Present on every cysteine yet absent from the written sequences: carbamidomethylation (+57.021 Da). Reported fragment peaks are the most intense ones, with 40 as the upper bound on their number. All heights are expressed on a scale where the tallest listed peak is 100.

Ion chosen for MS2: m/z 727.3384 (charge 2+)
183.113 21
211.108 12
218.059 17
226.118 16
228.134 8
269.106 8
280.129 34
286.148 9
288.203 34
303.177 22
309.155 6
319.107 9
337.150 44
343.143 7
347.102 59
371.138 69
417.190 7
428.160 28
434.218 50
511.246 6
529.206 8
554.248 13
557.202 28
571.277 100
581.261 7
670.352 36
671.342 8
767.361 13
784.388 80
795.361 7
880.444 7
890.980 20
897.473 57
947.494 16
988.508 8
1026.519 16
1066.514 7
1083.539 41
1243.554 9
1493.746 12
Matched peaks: 183.113 a2, 211.108 b2, 218.059 int. CG, 228.134 int. LN, 269.106 int. HM, 286.148 y2-17, 303.177 y2, 343.143 a3, 347.102 int. CGE, 371.138 b3, 417.190 y3-17, 428.160 b4, 434.218 y3, 529.206 a5, 554.248 y4-17, 557.202 b5, 571.277 y4, 767.361 y6-17, 784.388 y6, 880.444 y7-17, 897.473 y7, 1026.519 y8, 1066.514 y9-17, 1083.539 y9
ID: [-17.0265]-QVCGELNVHMQR (secure, 99%)
Mass error: +1.4 ppm | Intensity explained: 72% | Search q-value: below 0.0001 | Protein match: EF-hand domain-containing protein (LMXM_24_1560, E9AX01) | Protein positions: 25-36 | Precursor neutral mass: 1452.662 Da

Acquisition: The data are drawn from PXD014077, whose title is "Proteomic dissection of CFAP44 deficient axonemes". Species of origin: Leishmania mexicana MHOM/GT/2001/U1103. The study asks how loss of the axonemal protein CFAP44 changes the protein composition of the Leishmania mexicana flagellar axoneme. Flagellar skeletons were purified from CFAP44 knockout promastigotes and the parental Cas9 T7 line and compared by label-free quantitative proteomics. Sample conditions: strain: MHOM/GT/2001/U1103 Cas9 T7; material: flagellar skeletons (axonemes) of promastigotes; genotype: parental (Cas9 T7); extract: detergent- and salt-insoluble flagellar skeleton fraction. Proteins were digested with trypsin. Tandem mass spectra were obtained on Q Exactive by means of HCD fragmentation.